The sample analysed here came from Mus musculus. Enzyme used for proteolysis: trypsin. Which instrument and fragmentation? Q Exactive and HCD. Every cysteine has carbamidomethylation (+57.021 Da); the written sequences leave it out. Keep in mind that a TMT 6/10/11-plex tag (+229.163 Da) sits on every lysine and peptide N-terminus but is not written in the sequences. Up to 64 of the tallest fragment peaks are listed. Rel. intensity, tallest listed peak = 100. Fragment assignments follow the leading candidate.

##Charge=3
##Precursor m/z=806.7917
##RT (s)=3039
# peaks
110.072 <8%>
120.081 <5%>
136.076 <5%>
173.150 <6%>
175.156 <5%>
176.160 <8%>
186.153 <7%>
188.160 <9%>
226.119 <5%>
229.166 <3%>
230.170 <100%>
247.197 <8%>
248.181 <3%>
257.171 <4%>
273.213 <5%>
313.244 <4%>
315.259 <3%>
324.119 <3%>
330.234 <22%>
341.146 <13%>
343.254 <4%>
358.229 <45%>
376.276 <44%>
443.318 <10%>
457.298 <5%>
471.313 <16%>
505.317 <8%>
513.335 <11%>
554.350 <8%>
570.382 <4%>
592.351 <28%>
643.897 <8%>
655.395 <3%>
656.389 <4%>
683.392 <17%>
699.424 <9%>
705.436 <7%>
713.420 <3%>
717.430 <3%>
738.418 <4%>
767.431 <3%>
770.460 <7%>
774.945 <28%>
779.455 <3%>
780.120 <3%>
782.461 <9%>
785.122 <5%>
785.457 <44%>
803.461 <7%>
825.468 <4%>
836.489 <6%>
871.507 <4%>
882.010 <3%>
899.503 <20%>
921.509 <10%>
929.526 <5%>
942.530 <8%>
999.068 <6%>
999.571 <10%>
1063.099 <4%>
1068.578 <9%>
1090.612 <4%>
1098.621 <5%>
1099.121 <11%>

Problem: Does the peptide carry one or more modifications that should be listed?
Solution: Yes. To be listed: oxidation on M3.

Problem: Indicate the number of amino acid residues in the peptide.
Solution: Residue count: 14.

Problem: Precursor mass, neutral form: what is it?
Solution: Taking the proton mass 1.00728 off the m/z and then multiplying by 3 gives 2417.353 Da.

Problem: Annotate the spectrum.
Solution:
- y1 +K, 376.28
- y2 +E, 505.32
- y3 +S, 592.35
- y4 +I, 705.44
- y6 +DT, 921.51
- y7 +F, 1068.58
- y8++ +K, 713.42
- y10++ +VF, 836.49
- b1 +Q, 358.23
- b2 +L, 471.31
- b3-CH4SO, 554.35
- b4-CH4SO, 683.39
- b5-CH4SO, 782.46
- b6-CH4SO, 929.53
- a1, 330.23
- a2, 443.32
- precursor-CH4SO+++, 785.46
- int(FKFD), 767.43
- imm(F), 120.08
- cleaved tag, 230.17

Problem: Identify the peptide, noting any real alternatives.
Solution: QLM[+15.9949]EVFKFDTISEK - very strong, 99%